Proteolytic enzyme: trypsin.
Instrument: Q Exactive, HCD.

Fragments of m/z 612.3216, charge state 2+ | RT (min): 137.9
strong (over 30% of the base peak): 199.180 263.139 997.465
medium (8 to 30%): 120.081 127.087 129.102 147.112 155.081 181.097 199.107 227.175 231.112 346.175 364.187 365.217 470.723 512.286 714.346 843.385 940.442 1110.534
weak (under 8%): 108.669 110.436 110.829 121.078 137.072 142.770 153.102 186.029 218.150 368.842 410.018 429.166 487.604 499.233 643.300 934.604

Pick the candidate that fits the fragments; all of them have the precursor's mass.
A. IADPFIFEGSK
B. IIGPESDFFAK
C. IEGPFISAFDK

Option B, IIGPESDFFAK. Count of matched b and y ions: 2 for A, 12 for B and 2 for C.

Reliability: very high, 99%
Explained peaks:
immonium F 120.081
internal-GP-28 127.087
y1-18 129.102
y1 147.112
internal-GP 155.081
a2 199.180
y2 218.150
b2 227.175
y3 365.217
y8^2 470.723
y9^2 499.233
y4 512.286
y6 714.346
y7 843.385
y8 940.442
y9 997.465
y10 1110.534